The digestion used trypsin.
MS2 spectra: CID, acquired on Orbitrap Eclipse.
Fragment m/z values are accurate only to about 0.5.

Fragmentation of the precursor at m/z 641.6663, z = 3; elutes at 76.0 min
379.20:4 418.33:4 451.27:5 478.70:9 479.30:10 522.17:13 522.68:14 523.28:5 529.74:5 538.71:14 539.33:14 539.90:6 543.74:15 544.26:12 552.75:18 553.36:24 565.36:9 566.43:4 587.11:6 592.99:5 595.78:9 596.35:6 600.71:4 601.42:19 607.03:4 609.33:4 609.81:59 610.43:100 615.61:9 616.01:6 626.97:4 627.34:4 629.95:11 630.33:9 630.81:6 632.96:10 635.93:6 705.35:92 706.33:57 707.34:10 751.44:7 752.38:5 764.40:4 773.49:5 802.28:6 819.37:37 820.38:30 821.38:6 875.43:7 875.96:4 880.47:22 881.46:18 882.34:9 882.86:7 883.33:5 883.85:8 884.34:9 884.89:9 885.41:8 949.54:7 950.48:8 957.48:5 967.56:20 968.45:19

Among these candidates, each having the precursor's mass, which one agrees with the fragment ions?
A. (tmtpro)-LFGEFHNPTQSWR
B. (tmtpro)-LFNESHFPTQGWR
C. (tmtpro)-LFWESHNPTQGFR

Option C, (tmtpro)-LFWESHNPTQGFR. The b and y ions that match come to 5 for A, 3 for B and 14 for C.

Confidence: very high
Assigned peaks: 379.20 (y3); 705.35 (y6); 819.37 (y7); 478.70 (y8 2+); 522.17 (y9 2+); 418.33 (b1); 565.36 (b2); 751.44 (b3); 880.47 (b4); 967.56 (b5); 552.75 (b6 2+); 609.81 (b7 2+); 949.54 (b5-H2O); 543.74 (b6-H2O 2+); 566.43 (b2 M+1)